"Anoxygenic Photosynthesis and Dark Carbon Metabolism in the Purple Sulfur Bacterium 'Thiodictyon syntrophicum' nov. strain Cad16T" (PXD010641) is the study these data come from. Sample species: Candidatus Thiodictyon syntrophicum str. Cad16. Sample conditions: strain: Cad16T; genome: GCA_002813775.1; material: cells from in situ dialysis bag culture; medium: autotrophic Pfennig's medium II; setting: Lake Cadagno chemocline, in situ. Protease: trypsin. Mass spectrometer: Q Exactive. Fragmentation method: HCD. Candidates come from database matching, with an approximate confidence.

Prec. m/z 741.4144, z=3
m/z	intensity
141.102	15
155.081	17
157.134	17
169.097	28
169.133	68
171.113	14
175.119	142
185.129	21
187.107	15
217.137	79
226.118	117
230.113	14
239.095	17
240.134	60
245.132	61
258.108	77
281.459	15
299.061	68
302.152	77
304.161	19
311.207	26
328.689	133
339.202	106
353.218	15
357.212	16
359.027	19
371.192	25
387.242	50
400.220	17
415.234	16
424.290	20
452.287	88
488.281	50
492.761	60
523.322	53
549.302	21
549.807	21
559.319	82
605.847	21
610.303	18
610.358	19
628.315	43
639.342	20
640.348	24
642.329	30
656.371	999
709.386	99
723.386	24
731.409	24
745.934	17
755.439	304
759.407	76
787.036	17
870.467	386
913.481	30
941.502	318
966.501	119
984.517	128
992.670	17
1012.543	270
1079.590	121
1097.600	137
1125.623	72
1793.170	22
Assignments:
175.12 y1
304.16 y2
488.28 y4
559.32 y5
656.37 y6
328.69 y6^2
755.44 y7
870.47 y8
941.50 y9
1012.54 y10
1125.62 y11
245.13 b2
302.15 b3
415.23 b4
759.41 b8
913.48 b10
984.52 b11
1097.60 b12
400.22 y3-17
639.34 y6-17
642.33 b7-18
966.50 b11-18
1079.59 b12-18
217.14 a2
387.24 a4
731.41 a8
141.10 int PA-28
155.08 int PG
157.13 int AL-28
169.10 int PA
171.11 int GL
185.13 int AL
226.12 int PGA
240.13 int PAA
258.11 int AAD
339.20 int PGAL
353.22 int PAAL
371.19 int LAAD
452.29 int PGALL
523.32 int PGALLA
Interpretation: LMGLSGTVPGALLAADVPAALER (99%)
Mods: none
Molecular formula: C98H168N26O30S
Cleavages seen: 16 of 22
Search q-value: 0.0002
Source protein: DUF1840 domain-containing protein (THSYN_13635, A0A2K8U8M0)
Residues: 26-48
Measured neutral mass: 2221.221 Da
Order not shown by the fragments: L1-M2, S5-V8, P9-G10, A20-L21